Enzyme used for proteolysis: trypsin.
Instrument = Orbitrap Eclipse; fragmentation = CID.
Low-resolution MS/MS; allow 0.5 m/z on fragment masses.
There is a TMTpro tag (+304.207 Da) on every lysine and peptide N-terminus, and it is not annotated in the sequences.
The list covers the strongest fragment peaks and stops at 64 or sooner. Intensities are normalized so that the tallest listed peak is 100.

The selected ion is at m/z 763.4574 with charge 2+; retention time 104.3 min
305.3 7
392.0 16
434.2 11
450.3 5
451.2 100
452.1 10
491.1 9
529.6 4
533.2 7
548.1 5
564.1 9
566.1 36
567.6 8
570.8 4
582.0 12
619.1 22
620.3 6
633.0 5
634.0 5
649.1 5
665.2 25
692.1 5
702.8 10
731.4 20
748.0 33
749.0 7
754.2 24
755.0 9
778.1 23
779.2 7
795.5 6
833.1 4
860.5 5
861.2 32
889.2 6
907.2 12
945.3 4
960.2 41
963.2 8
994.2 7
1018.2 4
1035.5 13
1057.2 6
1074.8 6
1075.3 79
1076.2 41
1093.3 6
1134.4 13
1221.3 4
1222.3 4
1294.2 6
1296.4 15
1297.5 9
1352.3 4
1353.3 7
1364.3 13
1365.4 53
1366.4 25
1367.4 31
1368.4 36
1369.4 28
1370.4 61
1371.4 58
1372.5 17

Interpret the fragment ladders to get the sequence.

For the precursor at m/z 763.4574 in charge state 2+, the neutral mass is 1524.900 Da.

y series, read from the C-terminus, beginning at water plus a proton (19.018):
y1 451.2: +432.2 = K(+304.21)
y2 566.1: +114.9 = D
y3 665.2: +99.1 = V
y4 778.1: +112.9 = L/I
y5 907.2: +129.1 = E
y6 1035.5: +128.3 = Q
y7 1134.4: +98.9 = V
Step from the final y ion to the whole peptide (MH+): 391.5 = S with the terminal +304.21

b ions in order from the N-terminus, measured from a proton (1.007):
b1 392.0: +391.0 = S with the terminal +304.21
b2 491.1: +99.1 = V
b3 619.1: +128.0 = Q
b4 748.0: +128.9 = E
b5 861.2: +113.2 = L/I
b6 960.2: +99.0 = V
b7 1075.3: +115.1 = D
From the end of the b ladder to the whole peptide (MH+, less water): 432.6 = K(+304.21)

The assignment is SVQELVDK, and calculation gives its mass as 1524.901 Da. Note that the steps do not separate L from I.

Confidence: confident, 99%
What each peak is: y1 451.2, y2 566.1, y3 665.2, y4 778.1, y5 907.2, y6 1035.5, y7 1134.4, y7++ 567.6, b1 392.0, b2 491.1, b3 619.1, b4 748.0, b5 861.2, b6 960.2, b7 1075.3, y2-H2O 548.1, y5-H2O 889.2, y6-NH3 1018.2, parent-H2O++ 754.2, y1 iso1 452.1, b4 iso1 749.0, y4 iso1 779.2, b7 iso1 1076.2